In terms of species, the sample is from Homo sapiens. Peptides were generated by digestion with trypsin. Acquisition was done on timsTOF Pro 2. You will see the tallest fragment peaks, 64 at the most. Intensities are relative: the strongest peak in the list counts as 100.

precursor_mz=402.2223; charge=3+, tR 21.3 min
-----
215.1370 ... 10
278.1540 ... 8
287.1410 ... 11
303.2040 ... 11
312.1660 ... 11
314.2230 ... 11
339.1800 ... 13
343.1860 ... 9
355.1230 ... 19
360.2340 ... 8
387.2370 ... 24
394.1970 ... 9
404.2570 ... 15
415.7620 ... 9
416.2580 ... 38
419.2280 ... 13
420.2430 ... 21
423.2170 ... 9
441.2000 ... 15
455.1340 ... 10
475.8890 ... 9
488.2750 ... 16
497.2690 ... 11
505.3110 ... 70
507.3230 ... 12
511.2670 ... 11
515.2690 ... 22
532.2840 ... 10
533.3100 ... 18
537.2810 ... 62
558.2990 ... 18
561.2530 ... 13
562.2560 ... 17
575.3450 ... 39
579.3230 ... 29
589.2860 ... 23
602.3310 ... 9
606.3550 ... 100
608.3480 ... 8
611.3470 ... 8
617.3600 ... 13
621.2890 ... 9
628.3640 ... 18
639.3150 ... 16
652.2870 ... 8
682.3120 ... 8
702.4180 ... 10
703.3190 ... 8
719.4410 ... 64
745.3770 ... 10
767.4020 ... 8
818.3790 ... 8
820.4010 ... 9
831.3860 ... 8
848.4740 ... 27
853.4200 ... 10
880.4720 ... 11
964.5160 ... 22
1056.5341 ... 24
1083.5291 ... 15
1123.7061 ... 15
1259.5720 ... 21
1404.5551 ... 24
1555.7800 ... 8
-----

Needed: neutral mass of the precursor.
Take the m/z, subtract 1.00728, multiply what remains by 3, and you get 1203.645 Da.

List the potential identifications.
  LQDELTTTKR: 99%

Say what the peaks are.
404.2570 is y3, 505.3110 is y4, 606.3550 is y5, 719.4410 is y6, 848.4740 is y7, 387.2370 is y3-NH3, 488.2750 is y4-NH3, 702.4180 is y6-NH3, 537.2810 is y9-H2O 2+

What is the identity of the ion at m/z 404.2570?
The m/z 404.2570 peak is y3, meaning the last 3 residues (TKR), charge 1+.

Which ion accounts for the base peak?
The signal at m/z 606.3550 corresponds to y5, namely the last 5 residues (TTTKR), charge 1+.